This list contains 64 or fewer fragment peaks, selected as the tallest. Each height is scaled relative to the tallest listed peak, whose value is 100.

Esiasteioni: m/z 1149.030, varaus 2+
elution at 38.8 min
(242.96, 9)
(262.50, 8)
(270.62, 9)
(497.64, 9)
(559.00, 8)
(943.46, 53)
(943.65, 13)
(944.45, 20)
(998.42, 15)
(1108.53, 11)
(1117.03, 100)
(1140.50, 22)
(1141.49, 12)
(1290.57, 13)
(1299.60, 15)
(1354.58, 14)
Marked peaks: 943.46 is y8 | 998.42 is b10 | 1117.03 is precursor-CH4SO++ | 1140.50 is precursor-NH3++ | 1354.58 is b13
Ranked matches:
1. SGKGTAM(+15.99)AYDQIDGAPEERER (0.60)
2. anything else (0.40)

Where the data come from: organism=Bacillus atrophaeus ATCC 9372. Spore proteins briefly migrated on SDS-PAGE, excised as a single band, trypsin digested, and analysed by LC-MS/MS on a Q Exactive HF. Conditions of this sample: strain: ATCC 9372; material: spores; extract: SDS-PAGE single band, trypsin digest. Peptides were produced with trypsin as the protease. Measurements were performed with Q Exactive HF as the instrument.